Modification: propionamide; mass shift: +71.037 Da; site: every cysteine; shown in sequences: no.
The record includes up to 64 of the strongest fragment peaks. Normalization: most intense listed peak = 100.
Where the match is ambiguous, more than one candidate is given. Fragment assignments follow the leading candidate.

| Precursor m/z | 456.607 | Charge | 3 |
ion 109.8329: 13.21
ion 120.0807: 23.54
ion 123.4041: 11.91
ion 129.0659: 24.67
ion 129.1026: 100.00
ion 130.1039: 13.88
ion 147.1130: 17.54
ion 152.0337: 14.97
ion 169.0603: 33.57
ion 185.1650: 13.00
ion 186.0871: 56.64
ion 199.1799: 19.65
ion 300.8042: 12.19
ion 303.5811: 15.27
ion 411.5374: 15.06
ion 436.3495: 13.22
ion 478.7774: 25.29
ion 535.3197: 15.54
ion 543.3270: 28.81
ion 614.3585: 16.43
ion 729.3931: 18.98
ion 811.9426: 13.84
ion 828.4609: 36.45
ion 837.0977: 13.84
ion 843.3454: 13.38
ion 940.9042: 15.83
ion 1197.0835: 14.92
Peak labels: {"147.1130": "y1 +K", "543.3270": "y4 +PWL", "614.3585": "y5 +A", "729.3931": "y6 +D", "828.4609": "y7 +V", "478.7774": "y8 2+ +K", "535.3197": "y9 2+ +I", "186.0871": "b2 +GQ", "129.1026": "y1-H2O", "169.0603": "b2-NH3"}
Shortlist:
1. GQIIKVDAPWLK: confident
Mods: none
Calculated monoisotopic mass: 1366.7973 Da
Bonds covered: 8 of 11
From protein: D-amino acid oxidase (DAO, A0AAA9TVT1)
Position in protein: 215-226
Species: Bos taurus
Observed mass: 1366.799 Da
Order not fixed by the main ion series: G1-Q2, P9-L11

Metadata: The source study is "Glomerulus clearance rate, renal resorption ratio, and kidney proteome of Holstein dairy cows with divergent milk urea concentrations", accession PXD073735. Organism: Bos taurus. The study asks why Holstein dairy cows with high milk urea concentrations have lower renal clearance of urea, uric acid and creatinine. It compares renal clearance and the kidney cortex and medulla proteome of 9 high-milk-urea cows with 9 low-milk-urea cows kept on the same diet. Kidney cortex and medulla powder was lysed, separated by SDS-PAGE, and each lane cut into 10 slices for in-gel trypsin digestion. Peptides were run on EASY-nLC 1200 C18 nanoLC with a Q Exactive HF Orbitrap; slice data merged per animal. Recorded for this sample: strain: German Holstein; material: kidney cortex and medulla; medium: total mixed ration, 15% crude protein. The proteins underwent trypsin digestion. Acquired on Q Exactive HF.